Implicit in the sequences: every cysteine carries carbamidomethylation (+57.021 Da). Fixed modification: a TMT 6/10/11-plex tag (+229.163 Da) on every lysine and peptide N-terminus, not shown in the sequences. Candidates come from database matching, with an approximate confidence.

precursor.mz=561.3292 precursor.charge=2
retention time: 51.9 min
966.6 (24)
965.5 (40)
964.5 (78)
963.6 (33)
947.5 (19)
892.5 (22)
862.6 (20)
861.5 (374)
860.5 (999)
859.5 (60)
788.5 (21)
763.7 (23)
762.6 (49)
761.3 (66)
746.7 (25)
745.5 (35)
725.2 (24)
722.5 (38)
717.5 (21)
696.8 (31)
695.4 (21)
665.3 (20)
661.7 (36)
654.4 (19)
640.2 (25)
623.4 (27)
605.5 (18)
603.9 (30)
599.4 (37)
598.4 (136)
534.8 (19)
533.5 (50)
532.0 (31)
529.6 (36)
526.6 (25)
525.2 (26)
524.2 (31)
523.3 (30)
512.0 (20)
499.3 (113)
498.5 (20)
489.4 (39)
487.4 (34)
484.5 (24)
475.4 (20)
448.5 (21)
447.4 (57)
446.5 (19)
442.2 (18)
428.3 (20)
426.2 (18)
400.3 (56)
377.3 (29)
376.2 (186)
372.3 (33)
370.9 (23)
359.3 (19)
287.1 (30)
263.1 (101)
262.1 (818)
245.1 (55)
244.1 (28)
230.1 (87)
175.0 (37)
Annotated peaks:
y1 +R	175.0
y2 +S	262.1
y4 +FD	524.2
y6 +VV	722.5
b1 +G	287.1
b2 +I	400.3
b3 +V	499.3
b4 +V	598.4
b5 +F	745.5
b6 +D	860.5
b7 +S	947.5
y2-H2O	244.1
y2-NH3	245.1
a2	372.3
a5	717.5
b4+i	599.4
b6+i	861.5
Possible identities:
- GIVVFDSR: very strong
Modified residues: only the fixed ones
Chemical formula: C48[13C]4H85N12[15N]O14
Calculated mass: 1120.6443 Da
Mass error: -0.4 ppm
Intensity explained: 63%
Protein: Stress-response A/B barrel domain-containing protein (PECAL_6P00500, A0A8J2SXJ3)
Residues: 130-137
Taxon: Pelagomonas calceolata
Precursor neutral mass: 1120.644 Da
Stretches of unproven order: none

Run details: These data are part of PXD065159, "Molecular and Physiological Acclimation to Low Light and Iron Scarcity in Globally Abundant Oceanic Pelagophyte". organism=Pelagomonas calceolata. Cell pellets lysed, proteins reduced, alkylated, trypsin digested, C18 desalted, TMT10plex labelled with pooled reference channels, five sets fractionated by high-pH C18 and analysed on an LTQ Orbitrap Velos. Conditions of this sample: strain: CCMP1756; material: cells; medium: Aquil synthetic seawater; mixed conditions: iron replete, deplete and resupply at high and low light, day and night, plus pooled reference; fraction: 3. The peptides come from proteins digested with trypsin. Which instrument and fragmentation? LTQ Orbitrap Velos and CID. Low-resolution MS/MS; allow 0.5 m/z on fragment masses.